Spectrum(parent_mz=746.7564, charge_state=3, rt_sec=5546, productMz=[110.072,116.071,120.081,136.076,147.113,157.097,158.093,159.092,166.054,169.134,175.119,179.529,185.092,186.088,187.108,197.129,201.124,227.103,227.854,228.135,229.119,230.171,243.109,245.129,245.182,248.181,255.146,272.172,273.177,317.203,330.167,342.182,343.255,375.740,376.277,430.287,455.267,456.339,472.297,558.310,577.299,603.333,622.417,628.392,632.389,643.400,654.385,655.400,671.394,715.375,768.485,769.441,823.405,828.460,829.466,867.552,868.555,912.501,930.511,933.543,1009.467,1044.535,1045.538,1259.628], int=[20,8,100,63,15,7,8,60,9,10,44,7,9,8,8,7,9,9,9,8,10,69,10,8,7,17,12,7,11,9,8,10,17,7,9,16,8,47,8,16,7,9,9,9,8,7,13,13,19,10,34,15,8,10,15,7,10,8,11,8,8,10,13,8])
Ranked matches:
- (+229.16)-ILPSQVLDVTDIIENSPR | 99%
Formula: C96[13C]4H169N24[15N]O32; Error: +0.2 ppm; Explained intensity: 32%; Bonds covered: 9 of 17; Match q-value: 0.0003; Protein's organism: Drosophila melanogaster
Ions assigned: 230.171 = intact tag; 456.339 = b2+; 175.119 = y1+; 768.485 = b5+; 343.255 = b1+; 1045.538 = y9+ iso1; 255.146 = y2-NH3+; 1044.535 = y9+; 828.460 = y7+; 342.182 = y3-NH3+; 715.375 = y6+; 622.417 = b4-H2O+; 158.093 = y1-NH3+; 330.167 = int. TDI; 272.172 = y2+; 867.552 = b6+

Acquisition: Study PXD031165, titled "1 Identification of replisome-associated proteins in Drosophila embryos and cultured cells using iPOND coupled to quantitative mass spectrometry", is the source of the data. The biological material was derived from Drosophila melanogaster. Recorded for this sample: extract: iPOND streptavidin pull-down of EdU-labelled nascent chromatin; multiplexed conditions: EdU pulse and thymidine chase replicates. Protein digestion was performed with trypsin. The data were collected using HCD fragmentation.